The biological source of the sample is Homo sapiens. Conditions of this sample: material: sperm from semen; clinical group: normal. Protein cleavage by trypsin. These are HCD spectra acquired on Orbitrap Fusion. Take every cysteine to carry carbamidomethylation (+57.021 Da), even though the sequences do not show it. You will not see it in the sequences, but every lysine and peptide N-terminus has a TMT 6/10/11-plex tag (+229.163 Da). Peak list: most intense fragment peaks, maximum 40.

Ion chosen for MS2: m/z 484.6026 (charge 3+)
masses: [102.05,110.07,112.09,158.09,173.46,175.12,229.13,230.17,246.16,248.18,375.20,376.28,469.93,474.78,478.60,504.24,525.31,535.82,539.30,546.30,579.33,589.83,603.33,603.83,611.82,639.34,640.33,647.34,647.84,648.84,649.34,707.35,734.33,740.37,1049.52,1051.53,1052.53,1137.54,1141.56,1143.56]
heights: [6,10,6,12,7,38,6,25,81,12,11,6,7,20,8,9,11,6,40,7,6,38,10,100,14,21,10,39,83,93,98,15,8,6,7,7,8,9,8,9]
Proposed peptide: MKTEEEAR (confidence 99%)
Monoisotopic mass: 1450.7856 Da
Matched intensity: 43%
Cleavages seen: 6 of 7
From protein: Dynein regulatory complex protein 9 (IQCG, Q9H095)
Residues: 300-307
Taxon: Homo sapiens
Observed mass: 1450.786 Da
Stretches of unproven order: T3-E4
Fragment assignments:
102.05: E immonium
112.09: R-NH3 immonium
158.09: y(1)-NH3
175.12: y(1)
229.13: y(2)-NH3
230.17: tag ion
246.16: y(2)
375.20: y(3)
474.78: b(4)(2+)
478.60: prec-H2O(3+)
504.24: y(4)
539.30: b(5)(2+)
546.30: y(7)(2+)
603.83: b(6)(2+)
639.34: b(7)(2+)
734.33: y(6)